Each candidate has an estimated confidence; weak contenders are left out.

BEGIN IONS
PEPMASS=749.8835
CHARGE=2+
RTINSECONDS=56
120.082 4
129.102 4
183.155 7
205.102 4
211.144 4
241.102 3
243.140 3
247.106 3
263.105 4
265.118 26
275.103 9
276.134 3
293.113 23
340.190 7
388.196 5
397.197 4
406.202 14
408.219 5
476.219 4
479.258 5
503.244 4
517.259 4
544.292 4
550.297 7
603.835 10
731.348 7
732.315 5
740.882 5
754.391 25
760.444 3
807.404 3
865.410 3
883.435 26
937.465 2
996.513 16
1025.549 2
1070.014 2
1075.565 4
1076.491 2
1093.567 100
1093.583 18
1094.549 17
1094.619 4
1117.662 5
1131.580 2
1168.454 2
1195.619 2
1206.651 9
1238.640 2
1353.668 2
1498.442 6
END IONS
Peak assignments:
mz,ion
408.219,y3 +FNK
479.258,y4 +A
550.297,y5 +A
754.391,y7 +GF
883.435,y8 +E
996.513,y9 +I
1093.567,y10 +P
1206.651,y11 +L
603.835,y11++
293.113,b2 +EY
406.202,b3 +L
503.244,b4 +P
129.102,y1-H2O
865.410,y8-H2O
1075.565,y10-H2O
275.103,b2-H2O
265.118,a2
740.882,precursor-H2O++
211.144,int LP
276.134,int GFA
120.082,F immonium
Putative peptide: EYLPIEGFAAFNK (very strong)
Molecular formula: C72H103N15O20 | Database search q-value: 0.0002 | Order not shown by the fragments: E1-Y2, G7-F8, F11-K13

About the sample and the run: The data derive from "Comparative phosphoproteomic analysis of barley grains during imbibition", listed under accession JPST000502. Peptides were generated by digestion with trypsin. Acquisition was done on TripleTOF 5600.